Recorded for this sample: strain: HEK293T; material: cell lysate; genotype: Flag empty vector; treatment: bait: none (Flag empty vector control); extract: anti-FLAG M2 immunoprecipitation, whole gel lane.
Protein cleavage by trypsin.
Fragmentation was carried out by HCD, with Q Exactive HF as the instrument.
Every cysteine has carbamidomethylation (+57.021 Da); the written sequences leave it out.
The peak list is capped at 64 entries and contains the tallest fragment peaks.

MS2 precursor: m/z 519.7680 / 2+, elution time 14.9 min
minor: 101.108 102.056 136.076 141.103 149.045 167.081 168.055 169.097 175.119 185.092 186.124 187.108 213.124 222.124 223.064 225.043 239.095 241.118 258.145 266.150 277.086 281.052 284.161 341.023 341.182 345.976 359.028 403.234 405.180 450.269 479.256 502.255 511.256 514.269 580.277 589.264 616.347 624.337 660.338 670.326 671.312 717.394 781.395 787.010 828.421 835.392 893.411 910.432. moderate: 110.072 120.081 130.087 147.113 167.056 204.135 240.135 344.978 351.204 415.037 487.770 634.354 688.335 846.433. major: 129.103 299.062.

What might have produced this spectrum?
KEM[+15.9949]PSVFGK, very strong, 99%

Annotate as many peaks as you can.
129.103 y1-H2O | 204.135 y2 | 120.081 F immonium | 147.113 y1 | 351.204 y3 | 130.087 y1-NH3 | 634.354 y6 | 487.770 precursor-CH4SO++ | 846.433 y8-CH4SO | 240.135 b2-H2O | 688.335 b6 | 341.182 b3-CH4SO | 717.394 y7-CH4SO | 186.124 y2-H2O | 101.108 a1 | 910.432 y8 | 781.395 y7 | 828.421 b8-CH4SO | 284.161 PSV internal | 266.150 PSV-H2O internal | 187.108 y2-NH3 | 624.337 b6-CH4SO | 511.256 precursor-NH3++ | 241.118 b2-NH3 | 670.326 b6-H2O | 405.180 b3 | 102.056 E immonium | 450.269 y4 | 835.392 b7 | 660.338 a6 | 616.347 y6-H2O | 671.312 b6-NH3 | 258.145 b2 | 589.264 b5 | 893.411 y8-NH3

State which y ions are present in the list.
y1, y2, y3, y4, y6, y7 and y8.

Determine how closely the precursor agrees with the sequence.
Theoretical m/z 519.7681; mass error -0.1 ppm.